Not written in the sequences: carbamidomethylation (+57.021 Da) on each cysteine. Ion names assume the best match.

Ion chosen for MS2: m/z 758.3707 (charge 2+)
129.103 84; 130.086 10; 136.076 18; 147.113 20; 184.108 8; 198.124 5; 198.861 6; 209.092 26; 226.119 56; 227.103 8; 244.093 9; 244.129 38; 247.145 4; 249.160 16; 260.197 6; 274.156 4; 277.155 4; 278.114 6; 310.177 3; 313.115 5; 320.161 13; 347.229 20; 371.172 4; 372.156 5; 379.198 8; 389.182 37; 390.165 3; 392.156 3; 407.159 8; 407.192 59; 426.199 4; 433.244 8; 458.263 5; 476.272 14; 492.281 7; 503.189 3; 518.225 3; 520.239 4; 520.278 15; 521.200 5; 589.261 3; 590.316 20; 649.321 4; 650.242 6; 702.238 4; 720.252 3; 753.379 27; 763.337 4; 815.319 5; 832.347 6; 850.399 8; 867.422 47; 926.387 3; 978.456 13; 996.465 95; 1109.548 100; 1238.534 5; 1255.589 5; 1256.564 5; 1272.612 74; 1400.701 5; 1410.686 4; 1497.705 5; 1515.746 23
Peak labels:
* 147.113 = y1
* 260.197 = y2
* 347.229 = y3
* 476.272 = y4
* 590.316 = y5
* 753.379 = y6
* 867.422 = y7
* 996.465 = y8
* 1109.548 = y9
* 1272.612 = y10
* 1400.701 = y11
* 244.129 = b2
* 407.192 = b3
* 520.278 = b4
* 649.321 = b5
* 129.103 = y1-18
* 130.086 = y1-17
* 458.263 = y4-18
* 850.399 = y7-17
* 978.456 = y8-18
* 1255.589 = y10-17
* 226.119 = b2-18
* 227.103 = b2-17
* 389.182 = b3-18
* 390.165 = b3-17
* 1238.534 = b10-18
* 379.198 = a3
* 492.281 = a4
* 244.093 = int(EN)
* 249.160 = int(YI-28)
* 277.155 = int(YI)
* 278.114 = int(NY)
* 392.156 = int(NYN)
* 407.159 = int(ENY)
* 520.239 = int(YIEN)
* 521.200 = int(ENYN)
* 136.076 = immonium Y
Possible peptides: {"DKYIENYNESIK": "confident"}
Mods: none; Calculated mass: 1514.7253 Da; Precursor mass error: +1.0 ppm; Backbone bonds with an ion: 11 of 11; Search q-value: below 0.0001; Measured neutral mass: 1514.727 Da; Residues the ladder does not order: none

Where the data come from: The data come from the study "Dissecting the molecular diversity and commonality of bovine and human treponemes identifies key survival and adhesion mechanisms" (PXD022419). Sample details: organism: Treponema phagedenis; material: cell pellet. Enzymatic digestion was performed using trypsin. Acquired on Q Exactive.